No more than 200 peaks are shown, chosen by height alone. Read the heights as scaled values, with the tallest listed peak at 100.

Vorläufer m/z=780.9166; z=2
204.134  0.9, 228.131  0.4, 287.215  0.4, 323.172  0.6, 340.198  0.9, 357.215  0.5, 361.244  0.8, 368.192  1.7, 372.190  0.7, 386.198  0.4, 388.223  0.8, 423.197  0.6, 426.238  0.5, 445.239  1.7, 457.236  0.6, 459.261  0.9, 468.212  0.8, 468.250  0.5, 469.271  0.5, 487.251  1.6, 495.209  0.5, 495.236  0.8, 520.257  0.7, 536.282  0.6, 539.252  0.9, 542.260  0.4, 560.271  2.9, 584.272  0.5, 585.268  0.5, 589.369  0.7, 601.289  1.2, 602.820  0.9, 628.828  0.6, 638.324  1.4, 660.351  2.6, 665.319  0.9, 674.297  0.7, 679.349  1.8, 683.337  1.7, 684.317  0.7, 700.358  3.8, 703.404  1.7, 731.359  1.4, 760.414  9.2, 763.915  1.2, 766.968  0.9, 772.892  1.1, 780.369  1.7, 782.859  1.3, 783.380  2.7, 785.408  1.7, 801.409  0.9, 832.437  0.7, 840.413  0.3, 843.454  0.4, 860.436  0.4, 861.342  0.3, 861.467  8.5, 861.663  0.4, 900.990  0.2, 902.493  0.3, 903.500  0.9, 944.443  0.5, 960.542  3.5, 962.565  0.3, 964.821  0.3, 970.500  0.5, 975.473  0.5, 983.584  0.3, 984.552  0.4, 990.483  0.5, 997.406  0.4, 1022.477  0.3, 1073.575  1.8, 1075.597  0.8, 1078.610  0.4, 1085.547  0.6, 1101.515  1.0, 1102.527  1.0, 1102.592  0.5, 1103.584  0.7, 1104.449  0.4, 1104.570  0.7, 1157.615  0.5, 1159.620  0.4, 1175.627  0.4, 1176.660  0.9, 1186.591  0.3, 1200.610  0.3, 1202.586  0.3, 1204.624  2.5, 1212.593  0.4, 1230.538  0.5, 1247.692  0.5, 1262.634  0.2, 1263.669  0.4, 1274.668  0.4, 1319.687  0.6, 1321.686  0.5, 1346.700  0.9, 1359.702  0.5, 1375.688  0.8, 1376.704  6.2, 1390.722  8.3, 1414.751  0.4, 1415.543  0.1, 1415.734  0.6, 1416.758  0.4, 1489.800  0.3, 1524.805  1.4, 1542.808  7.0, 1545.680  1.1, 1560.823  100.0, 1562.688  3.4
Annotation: 361.244 y2 +K(hib)K, 703.404 y5 +DQV, 760.414 y6 +G, 861.467 y7 +T, 960.542 y8 +V, 1175.627 y10 +TN, 1319.687 y12 +GS, 660.351 y12++, 1390.722 y13 +A, 386.198 b5, 487.251 b6 +T, 601.289 b7 +N, 700.358 b8 +V, 801.409 b9 +T, 1101.515 b12 +GDQ, 1200.610 b13 +V, 843.454 y7-H2O, 1157.615 y10-H2O, 368.192 b5-H2O, 584.272 b7-NH3, 683.337 b8-NH3, 840.413 b10-H2O, 1560.823 precursor, 372.190 internal NVTG, 1102.527 b12 isotope
Best match: GIAGSTNVTGDQVK(hib)K (good, 85%) or something unlisted (speculative, 15%)
PTMs: hydroxyisobutyrylation on K14
Formula: C65H113N19O25
Intensity explained: 65%
Bond coverage: 10 of 14
Protein match: Fructose-1,6-bisphosphatase 1 (Fbp1, Q9QXD6)
Protein positions: 59-73
Neutral mass: 1559.819 Da
Cleavage: one end was not made by the enzyme

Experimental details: The sample material stems from Mus musculus. Sample details: material: kidney. Digested with trypsin. Recorded on timsTOF Pro. Processing: isotope clusters collapsed and converted to charge 1; other peaks left as measured.